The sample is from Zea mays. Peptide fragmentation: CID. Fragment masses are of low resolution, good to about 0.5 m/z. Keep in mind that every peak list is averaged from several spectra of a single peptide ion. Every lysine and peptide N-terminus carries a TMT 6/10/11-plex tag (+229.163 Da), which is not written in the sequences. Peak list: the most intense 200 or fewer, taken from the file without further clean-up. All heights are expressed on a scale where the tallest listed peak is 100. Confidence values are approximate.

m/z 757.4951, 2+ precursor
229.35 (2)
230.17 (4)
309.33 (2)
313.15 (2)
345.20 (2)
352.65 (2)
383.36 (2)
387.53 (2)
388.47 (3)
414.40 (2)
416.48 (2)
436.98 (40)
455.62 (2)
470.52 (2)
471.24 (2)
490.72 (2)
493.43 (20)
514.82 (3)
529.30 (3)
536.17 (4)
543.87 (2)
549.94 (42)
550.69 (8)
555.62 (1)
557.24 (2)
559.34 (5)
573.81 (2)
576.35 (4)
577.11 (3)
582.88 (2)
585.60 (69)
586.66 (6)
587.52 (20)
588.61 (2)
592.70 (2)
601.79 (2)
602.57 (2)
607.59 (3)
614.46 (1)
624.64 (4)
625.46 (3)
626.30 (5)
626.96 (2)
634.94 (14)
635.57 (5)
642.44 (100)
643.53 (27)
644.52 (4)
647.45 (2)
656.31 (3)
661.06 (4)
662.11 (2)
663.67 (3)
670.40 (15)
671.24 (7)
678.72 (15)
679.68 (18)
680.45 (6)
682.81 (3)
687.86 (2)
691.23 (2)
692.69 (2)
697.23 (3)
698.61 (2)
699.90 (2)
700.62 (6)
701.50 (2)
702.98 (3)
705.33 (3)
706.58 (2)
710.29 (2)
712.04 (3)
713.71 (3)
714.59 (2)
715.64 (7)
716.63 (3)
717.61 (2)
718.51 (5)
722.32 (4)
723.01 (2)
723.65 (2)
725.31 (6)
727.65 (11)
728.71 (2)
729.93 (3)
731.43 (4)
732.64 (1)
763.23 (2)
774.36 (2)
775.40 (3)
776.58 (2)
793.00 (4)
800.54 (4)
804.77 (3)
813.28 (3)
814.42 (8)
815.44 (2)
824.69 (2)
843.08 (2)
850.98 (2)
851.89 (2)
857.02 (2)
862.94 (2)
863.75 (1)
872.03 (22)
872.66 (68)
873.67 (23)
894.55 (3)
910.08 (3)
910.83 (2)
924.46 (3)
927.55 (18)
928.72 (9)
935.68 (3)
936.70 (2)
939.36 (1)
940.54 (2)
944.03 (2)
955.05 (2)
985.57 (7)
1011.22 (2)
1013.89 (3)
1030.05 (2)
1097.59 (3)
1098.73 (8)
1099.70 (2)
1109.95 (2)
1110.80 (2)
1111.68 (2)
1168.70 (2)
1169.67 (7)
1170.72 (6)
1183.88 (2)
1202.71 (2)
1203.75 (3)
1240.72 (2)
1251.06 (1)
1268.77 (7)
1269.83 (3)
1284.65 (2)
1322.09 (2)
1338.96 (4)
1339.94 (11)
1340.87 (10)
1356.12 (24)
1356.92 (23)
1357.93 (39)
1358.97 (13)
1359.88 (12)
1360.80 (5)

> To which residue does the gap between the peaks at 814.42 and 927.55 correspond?
Spacing 113.13 -> leucine or isoleucine (L/I), residue mass 113.08.

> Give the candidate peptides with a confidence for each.
KLGDLLAVAR
Est. probability: 99%

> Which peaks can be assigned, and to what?
493.43 b5(2+), 529.30 y5, 549.94 b6(2+), 585.60 b7(2+), 587.52 b1, 588.61 b1 13C, 634.94 b8(2+), 642.44 y6, 643.53 y6 13C, 670.40 b9(2+), 700.62 b2, 701.50 b2 13C, 814.42 y8, 815.44 y8 13C, 872.66 b4, 873.67 b4 13C, 927.55 y9, 928.72 y9 13C, 1098.73 b6, 1099.70 b6 13C, 1268.77 b8, 1269.83 b8 13C, 1339.94 b9, 1340.87 b9 13C

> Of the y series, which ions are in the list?
y5, y6, y8 and y9.